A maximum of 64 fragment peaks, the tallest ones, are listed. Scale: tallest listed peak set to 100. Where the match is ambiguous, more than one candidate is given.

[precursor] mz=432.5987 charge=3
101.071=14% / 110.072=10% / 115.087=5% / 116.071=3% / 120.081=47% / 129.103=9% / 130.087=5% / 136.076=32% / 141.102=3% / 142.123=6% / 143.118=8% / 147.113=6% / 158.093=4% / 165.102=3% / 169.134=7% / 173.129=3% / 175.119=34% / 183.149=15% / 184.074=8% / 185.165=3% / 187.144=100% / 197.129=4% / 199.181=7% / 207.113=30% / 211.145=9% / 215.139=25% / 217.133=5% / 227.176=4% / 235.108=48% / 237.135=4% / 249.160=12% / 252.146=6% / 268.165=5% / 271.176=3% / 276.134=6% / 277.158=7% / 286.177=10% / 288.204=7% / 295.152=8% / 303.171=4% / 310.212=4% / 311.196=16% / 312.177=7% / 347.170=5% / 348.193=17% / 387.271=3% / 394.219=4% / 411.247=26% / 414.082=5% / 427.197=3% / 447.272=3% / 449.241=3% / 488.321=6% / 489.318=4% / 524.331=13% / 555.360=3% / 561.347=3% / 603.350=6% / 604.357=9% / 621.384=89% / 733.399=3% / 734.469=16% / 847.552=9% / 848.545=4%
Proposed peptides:
1) TLAYLLPIVHR (99%)
Mods: none | Theoretical neutral mass: 1294.7761 Da | Explained intensity: 72% | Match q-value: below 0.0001 | Source protein: ATP-dependent RNA helicase dbp-7 (dbp-7, Q7S873) | Position in protein: 198-208 | Measured neutral mass: 1294.774 Da
Ions assigned: 110.072 (Imm-H); 136.076 (Imm-Y); 158.093 (y1-NH3); 175.119 (y1); 183.149 (internal LP-CO); 187.144 (a2); 197.129 (b2-H2O); 199.181 (internal LL-CO); 207.113 (internal AY-CO); 211.145 (internal LP); 215.139 (b2); 227.176 (internal LL); 235.108 (internal AY); 237.135 (internal VH); 268.165 (b3-H2O); 286.177 (b3); 295.152 (y2-NH3); 310.212 (internal PIV); 311.196 (y5²⁺); 312.177 (y2); 348.193 (internal LAY); 394.219 (y3-NH3); 411.247 (y3); 447.272 (internal PIVH); 449.241 (b4); 524.331 (y4); 604.357 (y5-NH3); 621.384 (y5); 734.469 (y6); 847.552 (y7)

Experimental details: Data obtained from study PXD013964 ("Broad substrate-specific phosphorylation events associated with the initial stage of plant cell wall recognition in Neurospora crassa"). The sample analysed here came from Neurospora crassa. Conditions of this sample: strain: FGSC 2489; genotype: wild type; medium: Vogel's salts, pre-grown on 2% sucrose; treatment: D-galacturonic acid + L-rhamnose; dose: 1 mM each; time: 2 minute. Enzyme used for proteolysis: trypsin. The peptides were measured on Q Exactive.